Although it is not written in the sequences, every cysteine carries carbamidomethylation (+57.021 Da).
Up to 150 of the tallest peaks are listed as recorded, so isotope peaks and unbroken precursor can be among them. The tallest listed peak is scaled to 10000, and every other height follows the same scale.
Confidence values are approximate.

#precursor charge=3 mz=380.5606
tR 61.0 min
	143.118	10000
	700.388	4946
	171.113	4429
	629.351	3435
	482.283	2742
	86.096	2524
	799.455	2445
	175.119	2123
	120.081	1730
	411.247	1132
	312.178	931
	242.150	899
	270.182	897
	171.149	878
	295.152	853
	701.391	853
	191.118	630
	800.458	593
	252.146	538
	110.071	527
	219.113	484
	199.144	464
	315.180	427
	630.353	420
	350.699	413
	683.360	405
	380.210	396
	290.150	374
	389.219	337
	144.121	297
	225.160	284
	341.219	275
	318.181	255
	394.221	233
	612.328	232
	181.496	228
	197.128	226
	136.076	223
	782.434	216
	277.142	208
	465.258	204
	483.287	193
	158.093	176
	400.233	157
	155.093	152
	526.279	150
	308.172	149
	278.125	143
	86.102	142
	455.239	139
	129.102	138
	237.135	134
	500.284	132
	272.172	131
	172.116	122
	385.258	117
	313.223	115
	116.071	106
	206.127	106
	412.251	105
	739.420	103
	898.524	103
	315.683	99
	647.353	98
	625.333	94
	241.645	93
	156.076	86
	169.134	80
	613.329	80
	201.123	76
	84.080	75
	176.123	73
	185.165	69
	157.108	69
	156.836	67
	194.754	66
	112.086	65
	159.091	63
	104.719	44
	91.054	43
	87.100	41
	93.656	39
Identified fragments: y1 +R 175.12, y2 +H 312.18, y3 +V 411.25, y3++ 206.13, y4 +A 482.28, y4++ 241.65, y5 +F 629.35, y5++ 315.18, y6 +A 700.39, y6++ 350.70, y7 +V 799.46, y7++ 400.23, y8 +V 898.52, b2 +GL 171.11, b3 +A 242.15, b4 +V 341.22, y1-H2O 157.11, y1-NH3 158.09, y2-NH3 295.15, y3-NH3 394.22, y4-NH3 465.26, y5-NH3 612.33, y6-NH3 683.36, y7-NH3 782.43, a2 143.12, a4 313.22, internal VV-CO 171.15, internal AF-CO 191.12, internal VV 199.14, internal AF 219.11, internal VH 237.14, internal AVV 270.18, internal AFA 290.15, internal AVH 308.17, internal VAF 318.18, internal VAFA 389.22, internal FAVH 455.24, imm(L/I) 86.10, imm(H) 110.07, imm(R-NH3) 112.09, imm(F) 120.08, imm(L/I) iso1 87.10, a2 iso1 144.12, b2 iso1 172.12, y1 iso1 176.12, y5++ iso1 315.68, y3 iso1 412.25, y4 iso1 483.29, y5-NH3 iso1 613.33, y5 iso1 630.35, y6 iso1 701.39, y7 iso1 800.46
Best candidate: GLAVVAFAVHR
Conf.: 99%
Formula: C53H86N16O12
Monoisotopic mass: 1138.6611 Da
Precursor error: -1.0 ppm
Intensity explained: 92%
Backbone bonds with an ion: 9 of 10
Protein match: Splicing factor 3b, subunit 3, putative (TGME49_230960, A0A125YIG4)
Location: 282-292
Species: Toxoplasma gondii
Measured neutral mass: 1138.660 Da

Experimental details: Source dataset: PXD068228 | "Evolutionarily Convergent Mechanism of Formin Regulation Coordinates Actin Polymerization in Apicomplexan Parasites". The sample is from Toxoplasma gondii ME49. Sample details: strain: ME49; extract: in-gel tryptic digest. The proteins had been digested by trypsin. Spectrometer: Orbitrap Eclipse.